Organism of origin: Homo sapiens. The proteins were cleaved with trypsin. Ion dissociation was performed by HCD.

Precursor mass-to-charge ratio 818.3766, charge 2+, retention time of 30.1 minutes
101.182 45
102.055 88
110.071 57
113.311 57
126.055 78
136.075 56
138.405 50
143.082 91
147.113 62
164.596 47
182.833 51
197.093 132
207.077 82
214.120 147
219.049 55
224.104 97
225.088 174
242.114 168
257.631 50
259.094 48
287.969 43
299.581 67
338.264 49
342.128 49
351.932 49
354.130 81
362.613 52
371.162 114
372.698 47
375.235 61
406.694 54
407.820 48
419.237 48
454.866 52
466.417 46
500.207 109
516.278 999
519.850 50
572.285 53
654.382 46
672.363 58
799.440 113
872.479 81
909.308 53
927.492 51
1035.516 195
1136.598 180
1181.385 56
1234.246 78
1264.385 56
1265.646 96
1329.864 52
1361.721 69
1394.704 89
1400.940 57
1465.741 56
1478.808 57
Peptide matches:
- [+42.0106]-QAEETYENIPGQSK (confidence 0.90)
Molecular formula: C69H106N18O28; Calculated monoisotopic mass: 1634.7424 Da; Error: -2.3 ppm; Protein match: Importin-5 (IPO5, O00410); Protein positions: 28-41; Species: Homo sapiens; Observed mass: 1634.739 Da; Order not fixed by the main ion series: Q1-A2, Y6-I9, P10-S13
Marked peaks:
147.11,y1
516.28,y5
1035.52,y9
242.11,b2
371.16,b3
500.21,b4
224.10,b2-H2O
225.09,b2-NH3
354.13,b3-NH3
143.08,a1
214.12,a2
259.09,int(EE)
102.06,immonium E
136.08,immonium Y